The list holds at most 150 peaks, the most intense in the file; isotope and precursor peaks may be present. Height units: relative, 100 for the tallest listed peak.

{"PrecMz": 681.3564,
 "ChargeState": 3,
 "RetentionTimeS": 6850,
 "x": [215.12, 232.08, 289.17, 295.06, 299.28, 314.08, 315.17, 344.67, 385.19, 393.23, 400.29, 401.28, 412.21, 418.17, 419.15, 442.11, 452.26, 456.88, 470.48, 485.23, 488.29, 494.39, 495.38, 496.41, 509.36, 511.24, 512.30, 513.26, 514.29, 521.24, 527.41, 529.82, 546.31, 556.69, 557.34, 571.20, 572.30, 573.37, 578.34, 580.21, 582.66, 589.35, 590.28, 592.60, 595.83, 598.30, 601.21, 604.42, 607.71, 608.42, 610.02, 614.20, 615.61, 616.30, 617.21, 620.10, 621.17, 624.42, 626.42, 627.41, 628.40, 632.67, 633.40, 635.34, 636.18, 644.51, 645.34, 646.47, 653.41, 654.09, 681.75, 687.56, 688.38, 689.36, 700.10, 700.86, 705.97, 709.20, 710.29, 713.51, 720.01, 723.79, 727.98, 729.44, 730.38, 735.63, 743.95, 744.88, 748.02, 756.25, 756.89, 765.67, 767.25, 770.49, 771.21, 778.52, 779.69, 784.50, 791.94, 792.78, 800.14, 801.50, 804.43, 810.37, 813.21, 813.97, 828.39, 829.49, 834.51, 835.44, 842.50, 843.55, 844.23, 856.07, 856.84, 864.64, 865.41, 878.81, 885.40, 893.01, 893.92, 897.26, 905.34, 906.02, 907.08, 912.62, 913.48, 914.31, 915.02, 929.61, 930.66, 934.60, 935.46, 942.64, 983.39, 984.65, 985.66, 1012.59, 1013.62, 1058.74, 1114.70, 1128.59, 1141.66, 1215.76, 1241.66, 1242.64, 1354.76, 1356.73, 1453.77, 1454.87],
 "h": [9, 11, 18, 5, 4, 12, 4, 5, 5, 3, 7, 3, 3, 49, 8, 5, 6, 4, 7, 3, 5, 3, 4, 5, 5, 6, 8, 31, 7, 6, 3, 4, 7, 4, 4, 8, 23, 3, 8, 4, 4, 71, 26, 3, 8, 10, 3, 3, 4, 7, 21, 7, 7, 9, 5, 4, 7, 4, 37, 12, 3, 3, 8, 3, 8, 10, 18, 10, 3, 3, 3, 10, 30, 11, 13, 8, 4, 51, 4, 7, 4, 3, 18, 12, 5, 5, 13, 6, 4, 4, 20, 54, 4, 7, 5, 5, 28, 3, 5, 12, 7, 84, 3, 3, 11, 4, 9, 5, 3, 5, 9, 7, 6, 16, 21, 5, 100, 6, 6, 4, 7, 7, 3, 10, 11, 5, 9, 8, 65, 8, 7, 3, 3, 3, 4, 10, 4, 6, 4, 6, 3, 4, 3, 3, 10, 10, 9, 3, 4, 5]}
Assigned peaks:
mz,ion
215.12,b2
232.08,y2
289.17,y3
314.08,b3
418.17,y4
419.15,y4 M+1
513.26,b5
514.29,b5 M+1
529.82,y9++
572.30,y5-NH3
573.37,y5-NH3 M+1
589.35,y5
590.28,y5 M+1
610.02,y17+++
626.42,b6
627.41,b6 M+1
688.38,y6
689.36,y6 M+1
700.10,y13-H2O++
709.20,y13++
756.89,y14-NH3++ or y14-H2O++
765.67,y14++
801.50,y7
810.37,b8-H2O
813.21,b15++
828.39,b8
829.49,b8 M+1
856.07,y16-H2O++
865.41,y16++
885.40,b9
929.61,y8
984.65,b10
985.66,b10 M+1
1241.66,b12
1242.64,b12 M+1
1354.76,b13
1453.77,b14
Leading candidate: DVVQAISDGVEQLVK(carb)EGGR
How sure: 90%
Formula: C85H144N26O32; Share of listed intensity explained: 52%; Cleavages seen: 14 of 18; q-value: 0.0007; Protein: Uncharacterized protein (CFC21_081353, A0A9R1I521); Measured neutral mass: 2041.047 Da; Stretches of unproven order: D1-V2, Q4-A5, S7-D8, G18-R19

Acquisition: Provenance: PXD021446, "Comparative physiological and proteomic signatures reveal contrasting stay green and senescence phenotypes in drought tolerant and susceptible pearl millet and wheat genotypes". Species listed for the study: Triticum aestivum and [Pennisetum] glaucum subsp. monodii. Conditions of this sample: extract: total protein, SDS-PAGE pre-fractionated, in-gel tryptic digest. Digestion was done with trypsin. Acquired on LTQ Orbitrap Elite with CID. Fragments were measured at unit resolution, so match them within 0.5 m/z.